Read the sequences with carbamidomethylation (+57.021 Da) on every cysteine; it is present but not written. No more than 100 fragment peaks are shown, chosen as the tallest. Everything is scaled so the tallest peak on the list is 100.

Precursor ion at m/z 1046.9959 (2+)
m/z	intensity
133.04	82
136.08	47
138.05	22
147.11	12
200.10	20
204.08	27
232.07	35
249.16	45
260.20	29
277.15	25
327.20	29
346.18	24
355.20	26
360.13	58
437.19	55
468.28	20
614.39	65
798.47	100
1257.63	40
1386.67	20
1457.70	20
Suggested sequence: LYCAQAEGGSEEPSPSGILK
Probability correct: 90%
Chemical formula: C89H141N23O33S | Calculated mass: 2091.9783 Da | Precursor mass error: -0.5 ppm | Intensity explained: 91% | Bond coverage: 9 of 19 | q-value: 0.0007 | Stretches of unproven order: L1-Y2, A4-Q5, G8-E12, P13-S14, P15-I18
Fragment matches: 133.04 = imm C(cam), 136.08 = imm Y, 147.11 = y1, 200.10 = int AQ, 204.08 = int CA-CO, 232.07 = int CA, 249.16 = a2, 260.20 = y2, 277.15 = b2, 355.20 = int PSGI, 360.13 = int CAQ, 437.19 = b3, 468.28 = int PSGIL, 614.39 = y6, 798.47 = y8, 1257.63 = y13, 1386.67 = y14, 1457.70 = y15

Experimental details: The sample was sourced from Rattus norvegicus. The sample: method: nanoLC-MS/MS, data-dependent acquisition, label-free. enzyme=trypsin.